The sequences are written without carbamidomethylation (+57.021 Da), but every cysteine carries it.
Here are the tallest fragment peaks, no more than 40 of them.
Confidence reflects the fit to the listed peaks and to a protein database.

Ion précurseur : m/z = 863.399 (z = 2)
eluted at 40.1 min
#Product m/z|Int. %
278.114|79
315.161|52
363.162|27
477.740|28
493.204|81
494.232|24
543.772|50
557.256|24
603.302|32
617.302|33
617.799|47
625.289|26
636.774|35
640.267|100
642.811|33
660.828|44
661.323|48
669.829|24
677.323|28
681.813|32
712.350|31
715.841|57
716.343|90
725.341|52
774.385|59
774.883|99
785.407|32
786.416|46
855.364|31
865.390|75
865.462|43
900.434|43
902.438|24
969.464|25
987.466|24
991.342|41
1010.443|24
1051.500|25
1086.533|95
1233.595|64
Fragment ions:
  640.27 y(5)+
  774.88 b(15)++ isotope
  1086.53 b(11)+
  716.34 b(14)-NH3++
  493.20 y(4)+
  278.11 y(2)+
  1233.60 b(12)+
  774.39 b(15)++
  715.84 b(14)-H2O++
  315.16 internal SQV
  543.77 b(11)++
  617.80 b(12)++ isotope
  660.83 b(13)++
  900.43 b(9)+
  617.30 b(12)++
  785.41 b(8)+
  363.16 internal FSQ
  969.46 b(10)-H2O+
  987.47 b(10)+
  494.23 b(10)++
First choice: KVNAEGSVDSVFSQVC (secure)
PTMs: only the fixed ones | Matched intensity: 62% | Cleavages seen: 8 of 15 | Observed mass: 1724.783 Da | Residues whose order the peaks leave open: K1-V8

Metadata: Experimental condition: organism: Macaca fascicularis; material: sperm. Enzyme: trypsin. The data come from timsTOF Pro.